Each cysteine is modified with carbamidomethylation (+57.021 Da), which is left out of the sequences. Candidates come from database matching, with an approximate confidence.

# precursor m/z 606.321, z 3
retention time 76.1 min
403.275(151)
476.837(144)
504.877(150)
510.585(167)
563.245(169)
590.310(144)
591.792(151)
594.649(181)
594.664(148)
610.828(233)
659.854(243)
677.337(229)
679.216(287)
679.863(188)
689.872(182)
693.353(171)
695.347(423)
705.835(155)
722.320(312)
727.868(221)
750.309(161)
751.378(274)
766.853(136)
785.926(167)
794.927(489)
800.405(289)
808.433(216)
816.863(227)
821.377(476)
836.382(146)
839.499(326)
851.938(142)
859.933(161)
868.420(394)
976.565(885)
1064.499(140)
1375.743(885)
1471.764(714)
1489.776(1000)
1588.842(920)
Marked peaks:
839.499 → y7
976.565 → y8 +H
659.854 → y11^2 +VNE
1375.743 → y12 +G
1489.776 → y13 +N
1588.842 → y14 +V
794.927 → y14^2
679.863 → y12-NH3^2
1471.764 → y13-H2O
785.926 → y14-H2O^2
Potential peptides:
1. VEVNGVNEHALFTFLK | high
Calculated monoisotopic mass: 1815.9519 Da
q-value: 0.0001
Order taken from the database: V1-E2, V6-E8, A10-K16

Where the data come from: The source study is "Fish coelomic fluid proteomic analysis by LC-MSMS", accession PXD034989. Enzyme: trypsin. Acquired on timsTOF Pro.